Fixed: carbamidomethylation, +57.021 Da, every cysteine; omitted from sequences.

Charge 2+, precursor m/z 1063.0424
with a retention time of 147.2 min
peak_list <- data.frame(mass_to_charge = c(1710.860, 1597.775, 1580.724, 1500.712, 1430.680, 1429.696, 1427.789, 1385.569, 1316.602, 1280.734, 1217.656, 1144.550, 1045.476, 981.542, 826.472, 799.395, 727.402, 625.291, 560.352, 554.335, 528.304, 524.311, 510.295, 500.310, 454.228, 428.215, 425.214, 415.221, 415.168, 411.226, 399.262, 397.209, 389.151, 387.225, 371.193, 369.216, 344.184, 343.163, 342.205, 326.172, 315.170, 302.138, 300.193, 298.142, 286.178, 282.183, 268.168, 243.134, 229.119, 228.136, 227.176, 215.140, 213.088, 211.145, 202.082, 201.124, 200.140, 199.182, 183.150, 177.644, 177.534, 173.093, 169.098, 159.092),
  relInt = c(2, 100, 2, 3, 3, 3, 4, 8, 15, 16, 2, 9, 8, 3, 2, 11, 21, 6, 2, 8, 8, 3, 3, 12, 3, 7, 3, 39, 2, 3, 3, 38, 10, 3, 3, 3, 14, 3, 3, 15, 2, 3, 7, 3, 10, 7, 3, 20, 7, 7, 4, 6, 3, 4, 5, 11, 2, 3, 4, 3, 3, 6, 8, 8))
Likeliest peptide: LETAIPALGDVFCIAESYR, probability 99%
Modified residues: only the fixed ones
Elemental formula: C95H149N23O30S
Calculated monoisotopic mass: 2124.0561 Da
Precursor error: +6.6 ppm
Bonds covered: 11 of 18
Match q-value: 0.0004
Protein's organism: Nematostella vectensis
Neutral mass: 2124.070 Da
Residues the ladder does not order: L1-E2, G9-D10, F12-I14, A15-E16, S17-R19
Ion assignments:
- 169.098: internal-PA
- 173.093: internal-TA
- 183.150: internal-IP-CO
- 211.145: internal-IP
- 215.140: a2
- 243.134: b2
- 268.168: internal-TAI-H2O
- 282.183: internal-AIP
- 286.178: internal-TAI
- 302.138: internal-ETA
- 326.172: b3-H2O
- 344.184: b3
- 387.225: a4
- 397.209: b4-H2O
- 415.221: b4
- 425.214: y3
- 454.228: internal-PALGD
- 500.310: a5
- 510.295: b5-H2O
- 528.304: b5
- 625.291: y5
- 799.395: y14(2+)
- 981.542: b10
- 1045.476: y8
- 1144.550: y9
- 1316.602: y11
- 1429.696: y12
- 1500.712: y13
- 1580.724: y14-NH3
- 1597.775: y14
- 1710.860: y15

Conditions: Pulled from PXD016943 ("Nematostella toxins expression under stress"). Sampled organism(s): Nematostella vectensis. Experimental condition: material: whole polyps (3 females pooled); strain: North Carolina population; treatment: control (20 °C, normal conditions). For digestion, trypsin was used. Which instrument and fragmentation? Q Exactive and HCD.